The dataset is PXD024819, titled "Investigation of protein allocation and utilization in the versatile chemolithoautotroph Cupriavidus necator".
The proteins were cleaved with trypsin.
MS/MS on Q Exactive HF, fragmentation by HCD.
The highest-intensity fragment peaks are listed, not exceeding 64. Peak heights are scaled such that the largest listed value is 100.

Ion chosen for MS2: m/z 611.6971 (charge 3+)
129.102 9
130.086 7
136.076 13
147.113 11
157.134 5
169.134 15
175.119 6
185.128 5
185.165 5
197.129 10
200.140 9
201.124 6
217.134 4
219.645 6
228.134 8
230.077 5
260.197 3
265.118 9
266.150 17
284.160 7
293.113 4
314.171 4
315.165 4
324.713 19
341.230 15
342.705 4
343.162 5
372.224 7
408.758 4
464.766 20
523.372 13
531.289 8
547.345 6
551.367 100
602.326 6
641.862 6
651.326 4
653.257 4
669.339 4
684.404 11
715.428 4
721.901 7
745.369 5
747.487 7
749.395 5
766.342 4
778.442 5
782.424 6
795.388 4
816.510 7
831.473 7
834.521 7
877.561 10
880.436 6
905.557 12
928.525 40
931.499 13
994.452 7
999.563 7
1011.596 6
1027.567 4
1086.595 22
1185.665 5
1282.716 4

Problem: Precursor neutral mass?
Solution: The calculation (m/z − 1.00728) × 3 returns 1832.069 Da.

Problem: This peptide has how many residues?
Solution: 17 residues long.

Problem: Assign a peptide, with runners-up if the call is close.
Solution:
- RALPLPVSAPFHSSLLK - 99%

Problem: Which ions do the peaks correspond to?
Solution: 147.113 = y1 | 260.197 = y2 | 547.345 = y5 | 684.404 = y6 | 342.705 = y6 2+ | 831.473 = y7 | 928.525 = y8 | 464.766 = y8 2+ | 999.563 = y9 | 1086.595 = y10 | 1185.665 = y11 | 1282.716 = y12 | 641.862 = y12 2+ | 341.230 = b3 | 219.645 = b4 2+ | 551.367 = b5 | 324.713 = b6 2+ | 747.487 = b7 | 834.521 = b8 | 905.557 = b9 | 129.102 = y1-H2O | 130.086 = y1-NH3 | 816.510 = b8-H2O | 408.758 = b8-H2O 2+ | 721.901 = b14-H2O 2+ | 778.442 = b15-H2O 2+ | 523.372 = a5 | 877.561 = a9 | 157.134 = internal AL-CO | 169.134 = internal PV-CO | 185.128 = internal AL | 197.129 = internal PV | 201.124 = internal SL | 266.150 = internal PVS-H2O | 284.160 = internal PVS | 669.339 = internal PFHSSL